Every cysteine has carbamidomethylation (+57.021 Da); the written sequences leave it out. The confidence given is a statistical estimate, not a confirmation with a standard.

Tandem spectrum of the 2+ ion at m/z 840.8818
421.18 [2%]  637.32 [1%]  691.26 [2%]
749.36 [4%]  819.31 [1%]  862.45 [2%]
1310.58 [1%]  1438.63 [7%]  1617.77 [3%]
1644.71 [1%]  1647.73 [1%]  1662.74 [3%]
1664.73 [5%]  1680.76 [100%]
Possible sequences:
1. IEEGM[Oxidation]DQINK[hydroxyisobutyryl]DMR (prob. 40%)
Fragment annotation: 421.18 y3; 691.26 b6; 749.36 y5; 819.31 b7; 862.45 y6; 1438.63 y11; 1680.76 precursor

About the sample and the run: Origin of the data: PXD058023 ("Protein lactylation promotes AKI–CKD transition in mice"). Organism of origin: Mus musculus. Sample conditions: material: kidney. enzyme=trypsin. The measurements were made on timsTOF Pro. Charge deconvolution was applied to those fragments whose charge was readable.